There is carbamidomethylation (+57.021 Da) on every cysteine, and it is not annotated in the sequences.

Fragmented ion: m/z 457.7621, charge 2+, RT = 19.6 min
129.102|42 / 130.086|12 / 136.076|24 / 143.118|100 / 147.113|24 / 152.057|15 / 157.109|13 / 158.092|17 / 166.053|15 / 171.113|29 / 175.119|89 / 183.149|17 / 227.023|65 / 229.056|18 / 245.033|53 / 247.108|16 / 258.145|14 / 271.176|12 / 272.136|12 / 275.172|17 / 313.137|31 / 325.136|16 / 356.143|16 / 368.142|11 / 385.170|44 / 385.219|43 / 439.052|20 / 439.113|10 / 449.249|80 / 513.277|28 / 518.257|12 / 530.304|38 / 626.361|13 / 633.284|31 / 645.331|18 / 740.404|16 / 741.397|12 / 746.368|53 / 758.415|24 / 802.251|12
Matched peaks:
157.109  y1-H2O
158.092  y1-NH3
175.119  y1
272.136  y2-NH3
385.219  b3
449.249  precursor-NH3(2+)
513.277  b4
530.304  y4
626.361  b5
645.331  y5
740.404  b6
758.415  y6
Peptide candidates: {"RIDQLNR": "90%"}
Mods: none; Formula: C37H67N15O12; Calculated mass: 913.5094 Da; Intensity explained: 34%; Observed mass: 913.510 Da; Order taken from the database: none

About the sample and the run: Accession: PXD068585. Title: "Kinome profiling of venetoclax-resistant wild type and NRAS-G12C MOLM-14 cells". The biological material was derived from Homo sapiens. The sample: strain: MOLM-14; material: cells; genotype: NRAS G12C; extract: multiplexed kinase inhibitor bead enrichment. The protein sample was treated with trypsin for digestion. Run on Q Exactive HF, fragmented with HCD.